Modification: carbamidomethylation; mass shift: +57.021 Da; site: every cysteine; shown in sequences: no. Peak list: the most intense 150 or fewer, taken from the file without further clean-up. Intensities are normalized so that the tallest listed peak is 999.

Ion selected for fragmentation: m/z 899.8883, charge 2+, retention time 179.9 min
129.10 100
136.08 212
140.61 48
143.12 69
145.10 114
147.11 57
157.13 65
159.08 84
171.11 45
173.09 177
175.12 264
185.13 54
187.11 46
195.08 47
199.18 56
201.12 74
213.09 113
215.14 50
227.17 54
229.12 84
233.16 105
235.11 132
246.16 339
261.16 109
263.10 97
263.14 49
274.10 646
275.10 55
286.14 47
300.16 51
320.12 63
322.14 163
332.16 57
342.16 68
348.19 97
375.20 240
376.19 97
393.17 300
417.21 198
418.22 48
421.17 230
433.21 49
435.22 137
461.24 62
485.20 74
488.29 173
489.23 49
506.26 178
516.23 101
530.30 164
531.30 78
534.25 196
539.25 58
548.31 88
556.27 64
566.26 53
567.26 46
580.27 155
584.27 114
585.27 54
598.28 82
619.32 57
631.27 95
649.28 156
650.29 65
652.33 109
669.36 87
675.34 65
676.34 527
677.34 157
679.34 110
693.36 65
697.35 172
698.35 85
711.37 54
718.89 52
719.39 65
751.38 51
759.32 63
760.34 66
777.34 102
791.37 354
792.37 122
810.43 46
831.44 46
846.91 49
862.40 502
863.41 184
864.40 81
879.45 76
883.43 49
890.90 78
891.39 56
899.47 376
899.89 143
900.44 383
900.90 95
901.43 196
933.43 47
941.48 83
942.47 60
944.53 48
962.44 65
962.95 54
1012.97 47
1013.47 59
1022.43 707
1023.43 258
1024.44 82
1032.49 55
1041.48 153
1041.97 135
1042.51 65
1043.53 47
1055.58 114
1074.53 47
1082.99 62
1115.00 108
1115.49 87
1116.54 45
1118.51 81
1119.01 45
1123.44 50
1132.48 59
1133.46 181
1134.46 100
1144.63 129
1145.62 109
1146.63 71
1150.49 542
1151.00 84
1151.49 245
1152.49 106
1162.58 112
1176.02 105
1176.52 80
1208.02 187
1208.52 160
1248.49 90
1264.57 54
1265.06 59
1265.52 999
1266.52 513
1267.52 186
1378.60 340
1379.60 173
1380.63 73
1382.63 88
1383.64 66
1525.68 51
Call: TGDFLDQCADGMLEAR
Probability correct: 99%
Modifications: only the fixed ones | Matched intensity: 52% | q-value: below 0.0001
Fragment matches: 1265.52 y11; 1022.43 y9; 274.10 b3; 1150.49 y10; 676.34 y6; 1266.52 y11 M+1; 862.40 y8; 791.37 y7; 1378.60 y12; 246.16 y2; 393.17 a4; 175.12 y1; 1023.43 y9 M+1; 1151.49 y10 M+1; 375.20 y3; 421.17 b4; 1267.52 y11 M+2; 863.41 y8 M+1; 1133.46 y10-17; 1379.60 y12 M+1; 677.34 y6 M+1; 649.28 b6; 899.89 precursor^2; 235.11 internal DF-28; 792.37 y7 M+1; 261.16 internal FL; 1152.49 y10 M+2; 233.16 internal FL-28; 777.34 b7; 1134.46 y10-17 M+1; 263.10 internal DF; 376.19 internal DFL; 631.27 b6-18; 1248.49 y11-17; 229.12 internal LD; 159.08 b2; 1024.44 y9 M+2; 864.40 y8 M+2; 201.12 internal LD-28; 320.12 internal GDF; 759.32 b7-18; 1132.48 y10-18; 619.32 y5; 275.10 b3 M+1; 1525.68 y13; 433.21 internal GDFL

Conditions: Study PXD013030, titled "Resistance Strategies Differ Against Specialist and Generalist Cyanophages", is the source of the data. Sample conditions: organism: Synechococcus; treatment: cyanophage infection. The digest was prepared with trypsin. MS/MS on Q Exactive, fragmentation by HCD.